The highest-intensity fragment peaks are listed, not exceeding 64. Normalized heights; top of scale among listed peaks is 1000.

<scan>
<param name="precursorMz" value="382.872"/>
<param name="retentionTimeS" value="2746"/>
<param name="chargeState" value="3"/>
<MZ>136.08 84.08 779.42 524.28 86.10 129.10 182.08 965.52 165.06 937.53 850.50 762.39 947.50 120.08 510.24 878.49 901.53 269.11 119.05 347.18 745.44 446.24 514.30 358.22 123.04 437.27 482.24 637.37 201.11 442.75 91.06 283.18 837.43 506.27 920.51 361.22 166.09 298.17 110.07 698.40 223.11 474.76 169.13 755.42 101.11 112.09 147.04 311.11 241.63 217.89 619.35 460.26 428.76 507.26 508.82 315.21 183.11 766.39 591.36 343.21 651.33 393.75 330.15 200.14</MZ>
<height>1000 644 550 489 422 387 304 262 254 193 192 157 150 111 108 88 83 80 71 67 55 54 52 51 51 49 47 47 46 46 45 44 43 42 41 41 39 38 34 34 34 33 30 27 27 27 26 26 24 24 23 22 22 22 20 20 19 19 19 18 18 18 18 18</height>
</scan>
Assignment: KAM(+15.99)YIRVSY (very high)
Monoisotopic mass: 1145.5903 Da; Bonds covered: 7 of 8; Source protein: Transient receptor potential cation channel subfamily M member 1 (TRPM1, Q7Z4N2); Measured neutral mass: 1145.594 Da; Residues the ladder does not order: K1-A2
Matched peaks: 84.08 [immonium K-NH3], 86.10 [immonium L/I], 101.11 [a1], 112.09 [immonium R-NH3], 136.08 [immonium Y], 182.08 [y1], 183.11 [b2-NH3], 200.14 [b2], 269.11 [y2], 283.18 [b3-CH4SO], 311.11 [int. M(+15.99)Y], 330.15 [b3-NH3], 343.21 [int. RVS], 347.18 [b3], 446.24 [b4-CH4SO], 474.76 [b8-NH3²⁺], 482.24 [a4], 506.27 [y4-H2O], 507.26 [y4-NH3], 510.24 [b4], 524.28 [y4], 619.35 [y5-H2O], 637.37 [y5], 762.39 [b6-NH3], 779.42 [b6], 850.50 [a7], 878.49 [b7], 901.53 [b8-CH4SO], 937.53 [a8], 965.52 [b8]

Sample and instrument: Derived from Homo sapiens. Conditions of this sample: extract: MHC class I immunoprecipitated peptides. There was no protease digestion in this experiment. MS instrument: orbitrap.